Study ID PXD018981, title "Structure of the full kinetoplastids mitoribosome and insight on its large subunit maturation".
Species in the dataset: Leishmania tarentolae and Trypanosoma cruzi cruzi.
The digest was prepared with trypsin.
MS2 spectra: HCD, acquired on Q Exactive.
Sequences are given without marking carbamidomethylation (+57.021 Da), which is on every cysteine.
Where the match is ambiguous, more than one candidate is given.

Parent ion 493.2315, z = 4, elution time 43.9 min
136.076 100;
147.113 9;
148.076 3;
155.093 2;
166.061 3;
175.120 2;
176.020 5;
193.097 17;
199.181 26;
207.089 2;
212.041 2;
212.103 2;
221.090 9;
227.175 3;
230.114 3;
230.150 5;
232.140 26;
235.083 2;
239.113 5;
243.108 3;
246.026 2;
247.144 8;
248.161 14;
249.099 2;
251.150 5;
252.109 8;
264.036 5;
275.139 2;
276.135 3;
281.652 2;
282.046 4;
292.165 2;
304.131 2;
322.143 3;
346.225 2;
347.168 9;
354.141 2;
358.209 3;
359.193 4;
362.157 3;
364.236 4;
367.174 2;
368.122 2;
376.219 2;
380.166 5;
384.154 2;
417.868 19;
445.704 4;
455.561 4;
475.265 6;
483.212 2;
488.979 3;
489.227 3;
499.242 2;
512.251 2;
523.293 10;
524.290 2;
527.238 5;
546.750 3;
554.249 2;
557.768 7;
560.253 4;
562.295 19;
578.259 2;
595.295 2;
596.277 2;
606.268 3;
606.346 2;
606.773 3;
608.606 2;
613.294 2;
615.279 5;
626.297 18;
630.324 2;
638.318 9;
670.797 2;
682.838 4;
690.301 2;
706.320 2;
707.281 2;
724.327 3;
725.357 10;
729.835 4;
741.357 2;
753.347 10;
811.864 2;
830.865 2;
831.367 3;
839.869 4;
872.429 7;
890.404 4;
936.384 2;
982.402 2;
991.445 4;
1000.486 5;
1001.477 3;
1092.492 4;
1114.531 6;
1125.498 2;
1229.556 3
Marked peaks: y1 at 147.113, y2 at 248.161, y3 at 376.219, y4 at 523.293, y5 at 638.318, y6 at 753.347, y7 at 890.404, y7(2+) at 445.704, y8 at 991.445, y9 at 1092.492, y9(2+) at 546.750, y10 at 1229.556, y10(2+) at 615.279, y12(2+) at 729.835, y14(2+) at 839.869, y14(3+) at 560.253, b2 at 292.165, b4 at 512.251, b5 at 613.294, b6 at 741.357, b12(2+) at 724.327, b12(3+) at 483.212, b15(3+) at 608.606, y2-18 at 230.150, y3-18 at 358.209, y3-17 at 359.193, y10-18(2+) at 606.268, y10-17(2+) at 606.773, y11-17(2+) at 670.797, y14-18(2+) at 830.865, y14-17(2+) at 831.367, b2-17 at 275.139, b5-18 at 595.295, b5-17 at 596.277, precursor-17(4+) at 488.979, int YG-28 at 193.097, int TQ-18 at 212.103, int YG at 221.090, int TQ at 230.114, int HT at 239.113, int FQ at 276.135, int THD at 354.141, int TQH at 367.174, int HDD at 368.122, int YGY at 384.154, imm Y at 136.076, precursor-17(4+) 13C at 489.227
Best hit: KYGYTQHTTHDDFQTK
Probability correct: 99%
Modified residues: none
Bonds covered: 13 of 15
Protein: Uncharacterized protein (LtaPh_1612200, A0A640KCQ4)
Neutral mass: 1968.897 Da